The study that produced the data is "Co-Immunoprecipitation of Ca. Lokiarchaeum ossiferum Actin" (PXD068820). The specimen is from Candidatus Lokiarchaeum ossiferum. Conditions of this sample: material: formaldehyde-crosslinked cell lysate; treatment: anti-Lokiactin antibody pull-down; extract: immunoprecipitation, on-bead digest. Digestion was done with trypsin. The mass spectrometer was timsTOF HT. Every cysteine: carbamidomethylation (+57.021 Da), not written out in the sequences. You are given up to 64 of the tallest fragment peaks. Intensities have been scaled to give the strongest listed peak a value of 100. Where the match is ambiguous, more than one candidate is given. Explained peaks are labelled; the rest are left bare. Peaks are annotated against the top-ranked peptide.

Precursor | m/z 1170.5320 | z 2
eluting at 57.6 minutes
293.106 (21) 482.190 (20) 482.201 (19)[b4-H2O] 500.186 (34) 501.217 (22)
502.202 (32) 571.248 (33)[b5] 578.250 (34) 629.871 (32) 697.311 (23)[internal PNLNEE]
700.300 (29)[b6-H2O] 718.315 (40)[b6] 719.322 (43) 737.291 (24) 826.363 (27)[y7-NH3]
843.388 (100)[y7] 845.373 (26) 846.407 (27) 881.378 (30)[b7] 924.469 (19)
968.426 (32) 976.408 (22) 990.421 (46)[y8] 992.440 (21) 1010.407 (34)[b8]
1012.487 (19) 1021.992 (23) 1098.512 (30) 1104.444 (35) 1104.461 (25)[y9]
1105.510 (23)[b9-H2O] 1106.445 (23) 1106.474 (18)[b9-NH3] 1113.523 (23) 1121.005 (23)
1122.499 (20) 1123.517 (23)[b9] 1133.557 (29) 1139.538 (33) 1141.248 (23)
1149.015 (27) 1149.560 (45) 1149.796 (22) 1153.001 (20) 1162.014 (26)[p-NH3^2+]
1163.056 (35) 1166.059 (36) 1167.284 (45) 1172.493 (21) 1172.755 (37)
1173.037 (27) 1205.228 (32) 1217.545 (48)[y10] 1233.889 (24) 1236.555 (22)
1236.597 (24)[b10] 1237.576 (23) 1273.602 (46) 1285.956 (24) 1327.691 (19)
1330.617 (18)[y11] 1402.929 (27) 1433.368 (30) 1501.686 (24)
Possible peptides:
* EQQNAFYEILNM[Oxidation]PNLNEEQ (90%)
Chemical formula: C100H150N26O37S
Theoretical neutral mass: 2339.0376 Da
Precursor error: +5.1 ppm
Matched intensity: 31%
Cleavages seen: 8 of 18
Termini: one end was not made by the enzyme
Order taken from the database: E1-A5, P13-Q19